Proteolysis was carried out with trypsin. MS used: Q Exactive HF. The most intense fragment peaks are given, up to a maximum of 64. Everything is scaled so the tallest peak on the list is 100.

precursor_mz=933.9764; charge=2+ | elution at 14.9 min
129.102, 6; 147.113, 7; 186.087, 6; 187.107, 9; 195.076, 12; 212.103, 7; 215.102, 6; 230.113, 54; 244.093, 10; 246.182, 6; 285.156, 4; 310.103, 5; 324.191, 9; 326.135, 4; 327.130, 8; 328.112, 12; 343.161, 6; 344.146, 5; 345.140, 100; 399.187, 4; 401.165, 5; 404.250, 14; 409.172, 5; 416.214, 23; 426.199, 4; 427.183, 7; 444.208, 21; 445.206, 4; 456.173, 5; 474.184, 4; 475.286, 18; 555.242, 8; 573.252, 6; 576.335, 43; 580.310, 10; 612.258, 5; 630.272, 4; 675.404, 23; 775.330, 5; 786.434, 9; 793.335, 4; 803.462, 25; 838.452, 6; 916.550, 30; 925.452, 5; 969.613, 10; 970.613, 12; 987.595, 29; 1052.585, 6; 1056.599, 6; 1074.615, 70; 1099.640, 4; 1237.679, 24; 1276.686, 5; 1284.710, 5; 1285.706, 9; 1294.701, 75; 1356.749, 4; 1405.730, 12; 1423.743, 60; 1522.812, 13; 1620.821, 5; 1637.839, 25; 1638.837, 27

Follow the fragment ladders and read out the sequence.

The 2+ precursor at m/z 933.9764 corresponds to a neutral mass of 1865.938 Da.

y ladder from the C-terminus, baseline water + proton = 19.018:
y1 147.113: +128.095 = K
y2 246.182: +99.069 = V
y4 404.250: +158.068 = perhaps A + S, or G + T (order unknown)
y5 475.286: +71.036 = A
y6 576.335: +101.049 = T
y7 675.404: +99.069 = V
y8 803.462: +128.058 = Q
y9 916.550: +113.088 = L/I
y11 1074.615: +158.065 = perhaps A + S, or G + T (order unknown)
y12 1237.679: +163.064 = Y
y13 1294.701: +57.022 = G
y14 1423.743: +129.042 = E
y15 1522.812: +99.069 = V
y16 1637.839: +115.027 = D
Last y ion to MH+: 229.11 = perhaps Q + T (order unknown)

Start at 1.007 (a proton) and follow the b series from the N-terminus:
b2 230.113: +229.106 = perhaps Q + T (order unknown)
b3 345.140: +115.027 = D
b4 444.208: +99.068 = V
b5 573.252: +129.044 = E
b6 630.272: +57.020 = G
b7 793.335: +163.063 = Y

What the steps support is [gap 229.106]DVEGY[gap 158.065]LQVTA[gap 158.068]VK; they leave the rest open. Each L may be isoleucine.

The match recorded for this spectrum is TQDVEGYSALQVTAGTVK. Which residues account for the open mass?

TQ weighs 229.106, for the gap of 229.106.
SA weighs 158.069, for the gap of 158.065.
GT weighs 158.069, for the gap of 158.068.
The peptide's calculated mass is 1865.937 Da.

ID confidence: confident
Annotated peaks: b3 at 345.140, y13 at 1294.701, y11 at 1074.615, y14 at 1423.743, b2 at 230.113, y6 at 576.335, y9 at 916.550, y16 iso1 at 1638.837, y8 at 803.462, y16 at 1637.839, y12 at 1237.679, y7 at 675.404, a4 at 416.214, b4 at 444.208, y5 at 475.286, y4 at 404.250, y15 at 1522.812, b3-NH3 at 328.112, y14-H2O at 1405.730, internal-QD at 244.093, y8-NH3 at 786.434, internal-DV-CO at 187.107, b3-H2O at 327.130, b5-H2O at 555.242, b2-H2O at 212.103, y1 at 147.113, b4-NH3 at 427.183, internal-DV at 215.102, y1-H2O at 129.102, b5 at 573.252, y11-H2O at 1056.599, internal-QDV at 343.161, y2 at 246.182, internal-DVEG at 401.165, b6-H2O at 612.258, internal-DVE at 344.146, b7-H2O at 775.330, y13-H2O at 1276.686, y16-NH3 at 1620.821, b7 at 793.335, b6 at 630.272, b4-H2O at 426.199, internal-DVE-H2O at 326.135